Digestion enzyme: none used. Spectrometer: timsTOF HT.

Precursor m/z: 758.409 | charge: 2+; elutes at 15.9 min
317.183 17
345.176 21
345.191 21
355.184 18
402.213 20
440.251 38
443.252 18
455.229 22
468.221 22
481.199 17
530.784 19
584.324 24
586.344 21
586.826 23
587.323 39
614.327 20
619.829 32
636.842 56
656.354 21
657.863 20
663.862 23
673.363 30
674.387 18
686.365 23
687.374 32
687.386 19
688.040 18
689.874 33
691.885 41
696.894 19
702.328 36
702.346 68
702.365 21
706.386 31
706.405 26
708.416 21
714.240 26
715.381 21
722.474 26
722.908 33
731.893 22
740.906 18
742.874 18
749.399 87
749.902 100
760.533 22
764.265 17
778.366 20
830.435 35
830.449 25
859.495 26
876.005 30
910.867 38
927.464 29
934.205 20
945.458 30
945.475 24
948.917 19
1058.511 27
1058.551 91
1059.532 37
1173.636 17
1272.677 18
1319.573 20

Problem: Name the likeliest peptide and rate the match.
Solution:
1. ATATILDKPEDRVS (0.99)

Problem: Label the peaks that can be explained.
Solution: {"precursor-NH3 2+": 749.902, "y9": 1058.551, "precursor-H2O 2+": 749.399, "y6": 702.346, "y11 2+": 636.842, "b5-H2O": 440.251, "y7": 830.435, "y8": 945.458, "y8-H2O": 927.464, "b7": 686.365, "b4": 345.176, "b12 2+": 656.354, "y11": 1272.677, "internal TILD": 443.252, "a4": 317.183}

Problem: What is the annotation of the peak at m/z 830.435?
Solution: The ion at m/z 830.435 is y7, corresponding to the last 7 residues (KPEDRVS), charge 1+.